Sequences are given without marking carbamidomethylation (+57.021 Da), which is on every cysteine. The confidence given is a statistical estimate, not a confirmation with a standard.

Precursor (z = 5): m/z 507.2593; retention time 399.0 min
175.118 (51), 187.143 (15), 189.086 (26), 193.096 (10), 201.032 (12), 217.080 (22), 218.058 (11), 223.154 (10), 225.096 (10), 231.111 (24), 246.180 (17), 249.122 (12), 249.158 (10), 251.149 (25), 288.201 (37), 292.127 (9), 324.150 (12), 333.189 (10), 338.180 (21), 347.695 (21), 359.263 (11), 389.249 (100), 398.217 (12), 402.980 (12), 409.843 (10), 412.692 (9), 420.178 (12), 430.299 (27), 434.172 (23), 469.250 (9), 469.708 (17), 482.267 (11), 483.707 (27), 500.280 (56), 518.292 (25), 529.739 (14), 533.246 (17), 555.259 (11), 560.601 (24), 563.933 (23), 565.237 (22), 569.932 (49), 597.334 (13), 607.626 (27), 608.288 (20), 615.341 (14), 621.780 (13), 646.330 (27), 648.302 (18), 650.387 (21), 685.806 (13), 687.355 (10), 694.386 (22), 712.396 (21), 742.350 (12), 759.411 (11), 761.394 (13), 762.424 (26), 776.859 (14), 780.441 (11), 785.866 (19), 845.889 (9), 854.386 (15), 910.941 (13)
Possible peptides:
1. GCGPDKDHVYLQLSHLPPETLR - 99%
Calculated monoisotopic mass: 2531.2591 Da | Mass error: +0.4 ppm | Matched intensity: 54% | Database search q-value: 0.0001 | Order not fixed by the main ion series: G1-C2, G3-H8
Matched peaks:
175.118	y1
218.058	b2
223.154	internal-HL-CO
225.096	internal-SH
251.149	internal-HL
288.201	y2
338.180	internal-LSH
347.695	y6-H2O++
389.249	y3
434.172	b8++
483.707	b9++
500.280	y4-H2O
518.292	y4
565.237	b10++
569.932	b15+++
597.334	y5-H2O
607.626	b16+++
615.341	y5
621.780	b11++
685.806	b12++
694.386	y6-H2O
712.396	y6
742.350	b13++
776.859	b14-H2O++
785.866	b14++
845.889	b15-NH3++
910.941	b16++

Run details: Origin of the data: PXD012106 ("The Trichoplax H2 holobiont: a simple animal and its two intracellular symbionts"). Source organism: Trichoplax sp. H2. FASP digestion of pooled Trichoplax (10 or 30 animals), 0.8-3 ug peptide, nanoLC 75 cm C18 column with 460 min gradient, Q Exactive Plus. Proteins were digested with trypsin. Fragmentation: HCD.